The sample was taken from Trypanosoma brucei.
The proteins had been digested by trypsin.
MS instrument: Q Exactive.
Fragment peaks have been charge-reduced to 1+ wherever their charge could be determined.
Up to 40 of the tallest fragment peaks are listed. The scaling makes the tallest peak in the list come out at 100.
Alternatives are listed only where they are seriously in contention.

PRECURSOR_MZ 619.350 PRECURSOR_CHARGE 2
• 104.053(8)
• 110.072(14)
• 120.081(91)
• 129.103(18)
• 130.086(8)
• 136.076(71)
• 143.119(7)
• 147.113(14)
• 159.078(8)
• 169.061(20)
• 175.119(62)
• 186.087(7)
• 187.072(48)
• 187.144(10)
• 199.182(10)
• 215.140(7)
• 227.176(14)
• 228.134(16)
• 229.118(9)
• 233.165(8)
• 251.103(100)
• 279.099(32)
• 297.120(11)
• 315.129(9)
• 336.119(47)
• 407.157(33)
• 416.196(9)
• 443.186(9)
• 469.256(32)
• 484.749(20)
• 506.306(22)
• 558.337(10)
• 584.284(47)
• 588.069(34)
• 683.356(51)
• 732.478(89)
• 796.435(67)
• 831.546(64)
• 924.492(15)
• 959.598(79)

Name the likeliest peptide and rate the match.
1. DYGAVLLFLAR - 0.99

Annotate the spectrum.
175.119 = y1; 506.306 = y4; 732.478 = y6; 831.546 = y7; 959.598 = y9; 279.099 = b2; 336.119 = b3; 407.157 = b4; 251.103 = a2; 199.182 = int LL-CO; 227.176 = int LL; 228.134 = int GAV; 120.081 = imm F; 136.076 = imm Y

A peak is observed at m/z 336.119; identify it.
m/z 336.119 represents b3, namely the first 3 residues (DYG), charge 1+.

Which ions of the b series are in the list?
b2, b3 and b4.

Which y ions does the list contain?
y1, y4, y6, y7 and y9.